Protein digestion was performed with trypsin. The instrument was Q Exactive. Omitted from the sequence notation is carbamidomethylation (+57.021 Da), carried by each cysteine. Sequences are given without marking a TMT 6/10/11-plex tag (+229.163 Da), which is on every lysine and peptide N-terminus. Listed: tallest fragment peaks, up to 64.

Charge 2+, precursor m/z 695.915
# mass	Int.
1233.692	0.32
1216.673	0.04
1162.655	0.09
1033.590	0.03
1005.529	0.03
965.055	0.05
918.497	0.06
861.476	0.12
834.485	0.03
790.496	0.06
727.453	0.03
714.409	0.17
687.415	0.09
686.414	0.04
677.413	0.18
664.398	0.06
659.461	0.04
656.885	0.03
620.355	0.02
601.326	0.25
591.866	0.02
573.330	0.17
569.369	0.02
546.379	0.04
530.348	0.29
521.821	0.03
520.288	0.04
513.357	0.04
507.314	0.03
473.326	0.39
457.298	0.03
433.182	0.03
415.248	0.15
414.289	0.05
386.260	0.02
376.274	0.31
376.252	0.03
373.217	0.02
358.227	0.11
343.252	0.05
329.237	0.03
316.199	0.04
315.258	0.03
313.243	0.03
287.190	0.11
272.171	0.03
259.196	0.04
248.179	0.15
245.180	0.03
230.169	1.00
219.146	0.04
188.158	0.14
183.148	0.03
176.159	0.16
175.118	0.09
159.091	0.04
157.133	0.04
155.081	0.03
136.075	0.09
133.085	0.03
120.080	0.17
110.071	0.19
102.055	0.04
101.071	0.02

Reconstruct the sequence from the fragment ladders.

Given a precursor m/z of 695.915 and a charge of 2+, the neutral mass equals 1389.815 Da.

Here is the y series, read from the C-terminus and starting from water plus a proton (19.018):
y1 376.274: +357.256 = K(+229.16)
y2 473.326: +97.052 = P
y3 530.348: +57.022 = G
y4 677.413: +147.065 = F
y5 790.496: +113.083 = L/I
y7 1033.590: +243.094 = a gap consistent with D + Q, or E + N, or G + W
Gap from the last y ion to MH+: 357.23 = a gap consistent with Q, or A + G, after taking off the terminal +229.16

b ladder, starting at 1.007 for a proton, read from the N-terminus:
b1 287.190: +286.183 = G with the terminal +229.16
b2 358.227: +71.037 = A
b3 415.248: +57.021 = G
b4 601.326: +186.078 = W
b5 714.409: +113.083 = L/I
b6 861.476: +147.067 = F
b7 918.497: +57.021 = G
Delta (MH+ - H2O - last b): 454.32 = a gap consistent with K(+229.16) + P

The matching peptide is GAGWLFGPK; 1389.817 Da is its calculated mass. The mass differences alone cannot distinguish L from I.

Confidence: 99%
Peak labels: immonium F = 120.080; int GP = 155.081; immonium W = 159.091; cleaved tag = 230.169; a(1) = 259.196; b(1) = 287.190; b(2) = 358.227; y(1) = 376.274; b(3) = 415.248; y(2) = 473.326; y(3) = 530.348; a(4) = 573.330; b(4) = 601.326; y(4) = 677.413; a(5) = 686.414; b(5) = 714.409; y(5) = 790.496; b(6) = 861.476; b(7) = 918.497; y(7) = 1033.590